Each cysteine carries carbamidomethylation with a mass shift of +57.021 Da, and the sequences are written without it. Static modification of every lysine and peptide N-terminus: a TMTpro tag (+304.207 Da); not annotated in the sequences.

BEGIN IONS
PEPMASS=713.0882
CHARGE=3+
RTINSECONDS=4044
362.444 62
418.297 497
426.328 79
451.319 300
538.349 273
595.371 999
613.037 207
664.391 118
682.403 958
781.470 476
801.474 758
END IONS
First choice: IPGTGALASAAAAVSGSK [fairly high]
Chemical formula: C81[13C]14H163N21[15N]4O29
Theoretical neutral mass: 2136.2400 Da
Precursor mass error: +1.3 ppm
Share of listed intensity explained: 93%
Bond coverage: 7 of 17
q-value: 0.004
Peak annotations: 595.371 y_3 | 682.403 y_4 | 801.474 b_6 | 418.297 b_1 | 781.470 y_5 | 451.319 y_1 | 538.349 y_2 | 664.391 y_4-H2O

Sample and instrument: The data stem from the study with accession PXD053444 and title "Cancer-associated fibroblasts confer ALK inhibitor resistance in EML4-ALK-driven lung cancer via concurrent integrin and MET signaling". Derived from Homo sapiens. Conditions of this sample: run type: fraction series; extract: whole proteome (no phospho-enrichment); tmt channels: vehicle (DMSO) or ALK inhibitor (AL1), monoculture or coculture with fibroblasts, 4 replicates each; fraction: 03. Protease used: trypsin. Run on Q Exactive.